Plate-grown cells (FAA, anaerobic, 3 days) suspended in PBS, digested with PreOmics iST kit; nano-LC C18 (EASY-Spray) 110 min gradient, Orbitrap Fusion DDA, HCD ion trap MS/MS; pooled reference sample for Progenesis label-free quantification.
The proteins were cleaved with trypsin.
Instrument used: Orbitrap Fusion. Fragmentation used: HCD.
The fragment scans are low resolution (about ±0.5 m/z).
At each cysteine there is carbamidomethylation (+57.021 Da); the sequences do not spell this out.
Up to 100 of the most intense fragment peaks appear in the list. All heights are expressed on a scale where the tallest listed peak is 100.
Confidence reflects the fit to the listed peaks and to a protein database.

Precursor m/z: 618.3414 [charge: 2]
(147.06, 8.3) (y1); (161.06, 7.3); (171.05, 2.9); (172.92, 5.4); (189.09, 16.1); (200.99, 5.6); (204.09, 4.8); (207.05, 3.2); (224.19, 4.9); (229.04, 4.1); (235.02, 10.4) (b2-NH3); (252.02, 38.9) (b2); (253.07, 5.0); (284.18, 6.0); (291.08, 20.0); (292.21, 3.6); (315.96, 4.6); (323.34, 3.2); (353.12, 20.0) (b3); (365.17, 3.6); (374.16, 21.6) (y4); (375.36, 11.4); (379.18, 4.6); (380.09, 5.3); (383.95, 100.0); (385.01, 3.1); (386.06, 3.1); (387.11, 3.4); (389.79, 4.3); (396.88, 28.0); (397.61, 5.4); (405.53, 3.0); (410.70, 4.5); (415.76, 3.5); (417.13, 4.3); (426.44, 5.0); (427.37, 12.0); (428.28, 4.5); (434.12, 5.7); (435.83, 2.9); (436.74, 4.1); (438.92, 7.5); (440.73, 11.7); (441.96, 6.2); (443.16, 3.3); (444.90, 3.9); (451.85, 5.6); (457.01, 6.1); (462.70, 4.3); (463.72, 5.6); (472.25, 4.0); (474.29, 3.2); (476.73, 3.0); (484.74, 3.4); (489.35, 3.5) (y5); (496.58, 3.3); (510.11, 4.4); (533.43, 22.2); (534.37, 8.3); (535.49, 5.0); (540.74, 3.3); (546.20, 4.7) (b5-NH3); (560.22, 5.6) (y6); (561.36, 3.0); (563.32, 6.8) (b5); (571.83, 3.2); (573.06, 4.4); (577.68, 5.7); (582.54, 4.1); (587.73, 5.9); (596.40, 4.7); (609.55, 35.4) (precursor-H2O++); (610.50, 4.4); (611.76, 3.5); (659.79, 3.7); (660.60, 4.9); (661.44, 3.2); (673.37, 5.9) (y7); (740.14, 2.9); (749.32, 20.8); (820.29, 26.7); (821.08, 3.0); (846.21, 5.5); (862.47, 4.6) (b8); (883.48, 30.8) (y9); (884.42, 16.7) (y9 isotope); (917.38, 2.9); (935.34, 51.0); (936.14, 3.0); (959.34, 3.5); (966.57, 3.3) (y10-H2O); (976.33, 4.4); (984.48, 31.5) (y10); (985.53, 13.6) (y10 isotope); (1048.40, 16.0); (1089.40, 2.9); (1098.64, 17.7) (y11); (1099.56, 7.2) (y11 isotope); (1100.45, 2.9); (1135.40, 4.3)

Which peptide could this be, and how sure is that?
HNTPIIADGGIK
Chance of being right: 99%

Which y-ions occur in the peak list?
y1, y4, y5, y6, y7, y9, y10 and y11.

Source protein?
Inosine-5'-monophosphate dehydrogenase (guaB, D6GQT6), residues 330 to 341.